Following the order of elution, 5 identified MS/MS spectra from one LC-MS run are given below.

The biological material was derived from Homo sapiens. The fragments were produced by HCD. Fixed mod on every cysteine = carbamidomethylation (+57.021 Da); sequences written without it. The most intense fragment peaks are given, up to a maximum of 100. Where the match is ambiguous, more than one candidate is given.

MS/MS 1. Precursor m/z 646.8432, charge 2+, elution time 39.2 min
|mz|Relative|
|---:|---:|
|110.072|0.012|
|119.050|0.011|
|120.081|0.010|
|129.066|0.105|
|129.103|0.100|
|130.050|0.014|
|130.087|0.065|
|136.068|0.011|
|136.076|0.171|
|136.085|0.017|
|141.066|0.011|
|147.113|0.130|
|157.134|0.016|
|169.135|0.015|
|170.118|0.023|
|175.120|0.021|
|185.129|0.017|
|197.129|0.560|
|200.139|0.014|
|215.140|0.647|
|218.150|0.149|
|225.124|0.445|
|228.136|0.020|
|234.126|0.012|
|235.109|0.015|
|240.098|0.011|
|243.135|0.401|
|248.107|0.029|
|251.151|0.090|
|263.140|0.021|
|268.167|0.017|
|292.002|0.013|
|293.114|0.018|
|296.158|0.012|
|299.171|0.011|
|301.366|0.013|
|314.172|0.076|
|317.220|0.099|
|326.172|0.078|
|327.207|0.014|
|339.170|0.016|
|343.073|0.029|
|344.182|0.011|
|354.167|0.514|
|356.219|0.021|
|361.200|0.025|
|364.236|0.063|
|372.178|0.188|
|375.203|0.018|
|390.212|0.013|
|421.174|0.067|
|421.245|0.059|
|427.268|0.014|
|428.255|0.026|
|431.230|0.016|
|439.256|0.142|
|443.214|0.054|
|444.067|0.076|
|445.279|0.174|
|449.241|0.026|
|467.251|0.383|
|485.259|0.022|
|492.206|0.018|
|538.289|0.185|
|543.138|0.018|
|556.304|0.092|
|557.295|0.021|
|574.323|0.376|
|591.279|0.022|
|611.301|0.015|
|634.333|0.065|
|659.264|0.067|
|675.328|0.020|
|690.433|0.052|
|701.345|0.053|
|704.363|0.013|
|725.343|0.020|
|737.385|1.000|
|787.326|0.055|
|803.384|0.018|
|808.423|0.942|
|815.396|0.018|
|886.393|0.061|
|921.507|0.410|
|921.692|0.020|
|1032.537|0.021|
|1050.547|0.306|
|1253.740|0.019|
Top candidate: EIELAYEQVAK (prob. 0.99)
Mods: none
Precursor mass error: +4.5 ppm
Bonds covered: 9 of 10
Protein's organism: Homo sapiens
Annotated peaks: y1-H2O = 129.10, y1-NH3 = 130.09, immonium Y = 136.08, y1 = 147.11, LA-CO internal = 157.13, LA internal = 185.13, y2-H2O = 200.14, a2 = 215.14, y2 = 218.15, b2-H2O = 225.12, QV internal = 228.14, AY internal = 235.11, b2 = 243.14, YE internal = 293.11, QVA internal = 299.17, ELA internal = 314.17, y3 = 317.22, a3 = 344.18, b3-H2O = 354.17, IEL internal = 356.22, b3 = 372.18, YEQ internal = 421.17, y4-H2O = 427.27, y4-NH3 = 428.26, y4 = 445.28, b4-H2O = 467.25, b4 = 485.26, b5-H2O = 538.29, b5 = 556.30, y5-NH3 = 557.30, y5 = 574.32, y6 = 737.39, y7 = 808.42, y8 = 921.51, y9-H2O = 1032.54, y9 = 1050.55

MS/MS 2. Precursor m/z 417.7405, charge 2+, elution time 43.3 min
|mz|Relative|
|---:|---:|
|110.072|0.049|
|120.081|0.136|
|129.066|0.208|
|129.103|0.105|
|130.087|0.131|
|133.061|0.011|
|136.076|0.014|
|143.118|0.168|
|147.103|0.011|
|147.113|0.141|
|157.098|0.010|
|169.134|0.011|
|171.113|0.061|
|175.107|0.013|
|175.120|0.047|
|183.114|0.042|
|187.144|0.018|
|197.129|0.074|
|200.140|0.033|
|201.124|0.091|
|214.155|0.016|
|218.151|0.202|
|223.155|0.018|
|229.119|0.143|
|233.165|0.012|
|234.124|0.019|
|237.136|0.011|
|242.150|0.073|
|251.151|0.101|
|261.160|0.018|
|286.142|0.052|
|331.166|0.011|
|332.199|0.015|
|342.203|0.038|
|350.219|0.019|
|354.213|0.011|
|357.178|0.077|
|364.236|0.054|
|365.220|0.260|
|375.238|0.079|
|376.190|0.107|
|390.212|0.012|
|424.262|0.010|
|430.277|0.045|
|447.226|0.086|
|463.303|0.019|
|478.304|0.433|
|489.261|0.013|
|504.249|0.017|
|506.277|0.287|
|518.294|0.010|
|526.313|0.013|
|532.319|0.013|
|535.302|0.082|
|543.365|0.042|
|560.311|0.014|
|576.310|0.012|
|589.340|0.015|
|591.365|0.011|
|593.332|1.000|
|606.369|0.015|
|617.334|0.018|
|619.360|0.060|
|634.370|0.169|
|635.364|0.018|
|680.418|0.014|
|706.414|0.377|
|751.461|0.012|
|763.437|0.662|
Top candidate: AGLDIFAK (prob. 0.99)
Mods: none
Precursor mass error: +2.1 ppm
Bonds covered: 7 of 7
Protein's organism: Homo sapiens
Annotated peaks: immonium F = 120.08, b2 = 129.07, y1-H2O = 129.10, y1-NH3 = 130.09, GL-CO internal = 143.12, y1 = 147.11, GL internal = 171.11, y2-H2O = 200.14, y2-NH3 = 201.12, a3 = 214.16, y2 = 218.15, LD internal = 229.12, IF-CO internal = 233.17, b3 = 242.15, IF internal = 261.16, GLD internal = 286.14, IFA internal = 332.20, LDI internal = 342.20, b4 = 357.18, y3 = 365.22, DIF internal = 376.19, DIFA internal = 447.23, y4 = 478.30, y5-NH3 = 576.31, a6 = 589.34, y5 = 593.33, b6 = 617.33, y6 = 706.41, y7 = 763.44

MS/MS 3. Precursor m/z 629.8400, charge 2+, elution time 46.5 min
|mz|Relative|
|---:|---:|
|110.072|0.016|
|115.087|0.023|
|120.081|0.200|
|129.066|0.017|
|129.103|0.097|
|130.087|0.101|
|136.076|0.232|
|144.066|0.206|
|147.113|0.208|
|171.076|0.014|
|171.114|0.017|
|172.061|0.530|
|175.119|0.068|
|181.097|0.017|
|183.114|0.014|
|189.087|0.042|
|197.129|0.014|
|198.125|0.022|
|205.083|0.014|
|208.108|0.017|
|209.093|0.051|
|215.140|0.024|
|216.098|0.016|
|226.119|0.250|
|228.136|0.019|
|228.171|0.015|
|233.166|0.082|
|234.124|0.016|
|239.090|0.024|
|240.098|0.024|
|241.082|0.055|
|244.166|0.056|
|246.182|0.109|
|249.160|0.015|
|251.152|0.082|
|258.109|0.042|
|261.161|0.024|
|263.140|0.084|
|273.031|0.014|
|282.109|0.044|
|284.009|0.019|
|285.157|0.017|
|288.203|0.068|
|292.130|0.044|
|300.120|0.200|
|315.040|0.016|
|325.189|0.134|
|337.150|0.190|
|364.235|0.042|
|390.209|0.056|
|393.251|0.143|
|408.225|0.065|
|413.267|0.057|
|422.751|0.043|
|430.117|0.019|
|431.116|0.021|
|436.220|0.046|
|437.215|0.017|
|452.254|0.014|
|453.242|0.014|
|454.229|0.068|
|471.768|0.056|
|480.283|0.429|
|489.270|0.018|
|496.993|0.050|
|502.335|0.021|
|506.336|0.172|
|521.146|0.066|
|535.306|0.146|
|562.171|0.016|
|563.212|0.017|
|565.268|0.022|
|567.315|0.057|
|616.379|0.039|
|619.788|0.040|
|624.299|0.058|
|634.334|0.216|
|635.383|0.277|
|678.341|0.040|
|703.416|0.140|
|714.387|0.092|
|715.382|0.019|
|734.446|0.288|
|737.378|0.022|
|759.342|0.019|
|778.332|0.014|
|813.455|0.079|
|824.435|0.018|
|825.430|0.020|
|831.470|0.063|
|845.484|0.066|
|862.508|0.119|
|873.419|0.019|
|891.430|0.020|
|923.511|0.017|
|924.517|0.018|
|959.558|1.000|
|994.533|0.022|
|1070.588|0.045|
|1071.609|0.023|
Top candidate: [+42.0106]-EQPQVELFVK (prob. 0.99)
Mods: acetylation on the N-terminus
Precursor mass error: +3.9 ppm
Bonds covered: 9 of 9
Protein's organism: Homo sapiens
Annotated peaks: immonium F = 120.08, y1-H2O = 129.10, y1-NH3 = 130.09, a1 = 144.07, y1 = 147.11, b1 = 172.06, QP-CO internal = 198.13, QP internal = 226.12, QV internal = 228.14, y2-H2O = 228.17, LF-CO internal = 233.17, y2 = 246.18, LF internal = 261.16, b2-H2O = 282.11, b2 = 300.12, PQV internal = 325.19, y3 = 393.25, y7-H2O++ = 422.75, PQVE internal = 454.23, y8-NH3++ = 471.77, y8++ = 480.28, VELF internal = 489.27, y4 = 506.34, y9-H2O++ = 535.31, PQVEL internal = 567.32, b5 = 624.30, y5 = 635.38, PQVELF internal = 714.39, y6 = 734.45, y7-NH3 = 845.48, y7 = 862.51, y8 = 959.56, y9-NH3 = 1070.59

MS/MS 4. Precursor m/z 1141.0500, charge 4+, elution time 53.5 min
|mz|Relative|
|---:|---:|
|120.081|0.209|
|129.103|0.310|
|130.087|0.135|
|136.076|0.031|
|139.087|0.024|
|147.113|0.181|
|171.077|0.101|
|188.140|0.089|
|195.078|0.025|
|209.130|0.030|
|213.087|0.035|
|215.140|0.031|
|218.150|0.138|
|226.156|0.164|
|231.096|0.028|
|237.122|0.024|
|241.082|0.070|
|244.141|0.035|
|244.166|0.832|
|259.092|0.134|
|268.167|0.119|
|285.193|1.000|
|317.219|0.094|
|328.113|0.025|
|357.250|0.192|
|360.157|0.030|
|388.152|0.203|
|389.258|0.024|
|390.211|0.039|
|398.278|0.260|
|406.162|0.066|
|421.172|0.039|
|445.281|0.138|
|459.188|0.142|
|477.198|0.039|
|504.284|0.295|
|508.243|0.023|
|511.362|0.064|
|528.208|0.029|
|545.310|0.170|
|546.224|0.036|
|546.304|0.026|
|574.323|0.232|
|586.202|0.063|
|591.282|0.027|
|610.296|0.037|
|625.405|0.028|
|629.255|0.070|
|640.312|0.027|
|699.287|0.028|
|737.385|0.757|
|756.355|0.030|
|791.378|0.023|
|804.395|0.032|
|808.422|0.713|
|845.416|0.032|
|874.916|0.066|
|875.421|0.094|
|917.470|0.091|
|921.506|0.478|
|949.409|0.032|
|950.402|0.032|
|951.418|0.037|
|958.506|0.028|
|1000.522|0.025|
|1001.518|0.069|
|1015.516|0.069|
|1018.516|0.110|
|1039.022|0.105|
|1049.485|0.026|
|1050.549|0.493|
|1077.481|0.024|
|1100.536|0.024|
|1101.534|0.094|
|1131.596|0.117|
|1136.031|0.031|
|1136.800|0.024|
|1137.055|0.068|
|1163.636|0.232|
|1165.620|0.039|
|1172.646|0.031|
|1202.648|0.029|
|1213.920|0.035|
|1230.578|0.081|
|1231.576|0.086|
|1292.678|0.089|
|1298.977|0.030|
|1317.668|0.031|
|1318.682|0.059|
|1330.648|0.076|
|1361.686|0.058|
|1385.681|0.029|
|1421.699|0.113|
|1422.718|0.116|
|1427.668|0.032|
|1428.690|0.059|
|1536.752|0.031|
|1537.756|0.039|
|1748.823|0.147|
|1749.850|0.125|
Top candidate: PEAFRGVHRYLSNAYAREEFASTCPDDEEIELAYEQVAK (prob. 0.90)
Mods: only the fixed ones
Precursor mass error: +9.1 ppm
Bonds covered: 12 of 38
Protein's organism: Homo sapiens
Annotated peaks: immonium F = 120.08, y1-H2O = 129.10, y1-NH3 = 130.09, immonium Y = 136.08, y1 = 147.11, y2 = 218.15, y3 = 317.22, PDD internal = 328.11, EEF-H2O internal = 388.15, EEF internal = 406.16, YEQ internal = 421.17, y4 = 445.28, EEFA internal = 477.20, y5 = 574.32, PDDEE internal = 586.20, PDDEEI internal = 699.29, y6 = 737.39, y7 = 808.42, y15++ = 874.92, y15++ isotope = 875.42, y8 = 921.51, y10 = 1163.64, y11 = 1292.68, y13 = 1536.75, y13 isotope = 1537.76, y15 = 1748.82

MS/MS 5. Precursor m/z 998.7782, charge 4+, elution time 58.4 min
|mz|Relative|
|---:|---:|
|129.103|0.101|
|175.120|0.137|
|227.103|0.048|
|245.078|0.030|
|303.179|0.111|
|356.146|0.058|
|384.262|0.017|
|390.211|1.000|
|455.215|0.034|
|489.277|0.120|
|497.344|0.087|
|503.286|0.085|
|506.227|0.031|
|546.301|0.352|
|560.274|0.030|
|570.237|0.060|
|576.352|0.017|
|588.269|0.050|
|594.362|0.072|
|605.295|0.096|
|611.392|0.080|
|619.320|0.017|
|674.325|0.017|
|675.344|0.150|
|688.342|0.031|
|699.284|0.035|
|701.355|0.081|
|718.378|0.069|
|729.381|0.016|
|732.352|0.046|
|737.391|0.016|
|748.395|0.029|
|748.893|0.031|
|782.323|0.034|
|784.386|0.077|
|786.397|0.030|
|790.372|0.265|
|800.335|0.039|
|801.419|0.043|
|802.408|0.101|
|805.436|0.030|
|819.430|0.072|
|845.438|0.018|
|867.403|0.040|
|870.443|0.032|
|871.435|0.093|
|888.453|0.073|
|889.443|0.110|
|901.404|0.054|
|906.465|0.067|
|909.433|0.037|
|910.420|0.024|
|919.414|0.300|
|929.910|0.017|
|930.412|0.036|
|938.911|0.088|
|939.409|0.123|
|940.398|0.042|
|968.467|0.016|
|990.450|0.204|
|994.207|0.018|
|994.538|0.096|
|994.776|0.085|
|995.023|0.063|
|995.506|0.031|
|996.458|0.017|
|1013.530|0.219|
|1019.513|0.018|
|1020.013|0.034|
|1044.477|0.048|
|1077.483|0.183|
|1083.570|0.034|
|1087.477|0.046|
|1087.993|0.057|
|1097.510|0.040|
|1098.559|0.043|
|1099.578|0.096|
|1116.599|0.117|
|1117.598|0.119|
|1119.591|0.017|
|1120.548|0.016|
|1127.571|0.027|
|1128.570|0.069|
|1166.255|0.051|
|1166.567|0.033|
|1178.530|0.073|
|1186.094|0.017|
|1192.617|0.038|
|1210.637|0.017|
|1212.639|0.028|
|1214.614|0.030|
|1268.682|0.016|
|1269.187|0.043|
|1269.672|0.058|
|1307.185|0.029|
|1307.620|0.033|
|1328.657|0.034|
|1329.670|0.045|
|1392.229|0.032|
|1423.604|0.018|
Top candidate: KLAALNPESNTAGLDIFAKFSAYIKNSNPALNDNLEK (prob. 0.90)
Mods: none
Precursor mass error: +3.7 ppm
Bonds covered: 17 of 36
Protein's organism: Homo sapiens
Annotated peaks: y1-H2O = 129.10, b4 = 384.26, b5 = 497.34, y4 = 503.29, b6-NH3 = 594.36, b6 = 611.39, y6 = 732.35, b15++ = 748.40, b15++ isotope = 748.89, y7 = 845.44, y23+++ = 871.44, y9-H2O = 995.51, y9 = 1013.53, y18++ = 1019.51, y18++ isotope = 1020.01, y19++ = 1083.57, y10 = 1127.57, y21++ = 1192.62, b12 = 1210.64, y11 = 1214.61, b24++ = 1268.68, b24++ isotope = 1269.19, y12 = 1328.66, y12 isotope = 1329.67